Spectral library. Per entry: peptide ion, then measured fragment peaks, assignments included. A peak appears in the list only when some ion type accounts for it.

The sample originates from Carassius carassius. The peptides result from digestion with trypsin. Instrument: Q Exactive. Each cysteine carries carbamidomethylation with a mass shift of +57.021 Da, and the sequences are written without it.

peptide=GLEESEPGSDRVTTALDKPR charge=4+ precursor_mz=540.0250
171.113 3 b2
175.119 2 y1
189.087 1 int(ES-CO)
199.071 2 int(ES-H2O)
217.082 3 int(ES)
272.172 3 y2
400.267 7 y3
515.297 3 y4
578.842 2 y10(2+)
628.376 2 y5
699.421 1 y6
1415.766 8 y13
1494.802 2 y14-H2O
1512.812 100 y14
1623.838 5 y15-H2O
1641.853 1 y15
1728.877 8 y16
1839.927 2 y17-H2O
Estimated confidence: 0.99

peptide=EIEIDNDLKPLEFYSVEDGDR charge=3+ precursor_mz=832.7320
175.119 6 y1
215.139 30 a2
225.123 9 b2-H2O
230.077 6 int(DN)
243.134 7 b2
343.161 5 int(IDN)
345.103 9 int(DND)
347.167 26 y3
354.165 7 b3-H2O
462.192 7 y4
591.236 23 y5
690.308 26 y6
777.338 57 y7
777.870 7 y13(2+)
834.410 9 y14(2+)
940.395 25 y8
1006.466 12 y17(2+)
1087.461 14 y9
1426.644 100 y12
Estimated confidence: 0.99